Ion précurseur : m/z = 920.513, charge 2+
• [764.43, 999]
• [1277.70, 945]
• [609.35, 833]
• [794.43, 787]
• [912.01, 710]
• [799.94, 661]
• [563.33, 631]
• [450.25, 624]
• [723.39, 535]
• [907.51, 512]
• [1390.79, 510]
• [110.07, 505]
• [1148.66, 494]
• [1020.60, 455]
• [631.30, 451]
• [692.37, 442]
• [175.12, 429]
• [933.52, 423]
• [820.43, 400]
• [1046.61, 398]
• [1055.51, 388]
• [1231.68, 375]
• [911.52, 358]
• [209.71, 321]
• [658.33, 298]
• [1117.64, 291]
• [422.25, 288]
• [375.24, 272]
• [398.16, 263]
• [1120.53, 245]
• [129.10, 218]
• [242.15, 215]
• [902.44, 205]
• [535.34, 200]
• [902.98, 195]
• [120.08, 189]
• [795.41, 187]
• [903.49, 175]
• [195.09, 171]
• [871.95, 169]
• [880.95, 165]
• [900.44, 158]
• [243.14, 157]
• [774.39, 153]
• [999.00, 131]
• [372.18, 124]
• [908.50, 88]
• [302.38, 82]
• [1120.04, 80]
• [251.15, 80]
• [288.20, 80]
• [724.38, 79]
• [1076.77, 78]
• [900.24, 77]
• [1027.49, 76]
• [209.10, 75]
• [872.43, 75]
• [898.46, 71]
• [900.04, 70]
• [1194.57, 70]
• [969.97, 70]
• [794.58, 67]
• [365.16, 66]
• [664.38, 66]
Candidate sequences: {"LQAHLEQLLANPHSLR": "99%"}
Mods: none
Bonds covered: 13 of 15
Source protein: Ephrin type-A receptor 1 (EPHA1, P21709)
Neutral mass: 1839.011 Da
What each peak is:
• [764.43, 999] <y13²⁺>
• [1277.70, 945] <y11>
• [609.35, 833] <y5>
• [794.43, 787] <y7>
• [912.01, 710] <parent-NH3²⁺>
• [799.94, 661] <y14²⁺>
• [563.33, 631] <b5>
• [450.25, 624] <b4>
• [723.39, 535] <y6>
• [907.51, 512] <y8>
• [1390.79, 510] <y12>
• [110.07, 505] <imm(H)>
• [1148.66, 494] <y10>
• [1020.60, 455] <y9>
• [631.30, 451] <?>
• [692.37, 442] <b6>
• [175.12, 429] <y1>
• [933.52, 423] <b8>
• [820.43, 400] <b7>
• [1046.61, 398] <b9>
• [1055.51, 388] <?>
• [1231.68, 375] <b11>
• [911.52, 358] <parent-H2O²⁺>
• [209.71, 321] <?>
• [658.33, 298] <?>
• [1117.64, 291] <b10>
• [422.25, 288] <a4>
• [375.24, 272] <y3>
• [398.16, 263] <?>
• [1120.53, 245] <?>
• [129.10, 218] <?>
• [242.15, 215] <b2>
• [902.44, 205] <?>
• [535.34, 200] <a5>
• [902.98, 195] <?>
• [120.08, 189] <?>
• [795.41, 187] <?>
• [903.49, 175] <?>
• [195.09, 171] <?>
• [871.95, 169] <?>
• [880.95, 165] <?>
• [900.44, 158] <?>
• [243.14, 157] <internal LE>
• [774.39, 153] <?>
• [999.00, 131] <?>
• [372.18, 124] <?>
• [908.50, 88] <?>
• [302.38, 82] <?>
• [1120.04, 80] <?>
• [251.15, 80] <internal HL>
• [288.20, 80] <y2>
• [724.38, 79] <?>
• [1076.77, 78] <?>
• [900.24, 77] <?>
• [1027.49, 76] <?>
• [209.10, 75] <internal AH>
• [872.43, 75] <?>
• [898.46, 71] <?>
• [900.04, 70] <?>
• [1194.57, 70] <?>
• [969.97, 70] <?>
• [794.58, 67] <?>
• [365.16, 66] <?>
• [664.38, 66] <a6>

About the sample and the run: The sample was sourced from Homo sapiens. Sample details: material: cultured breast cancer cells; fraction: 01. The digesting enzyme was trypsin. Ions fragmented via HCD.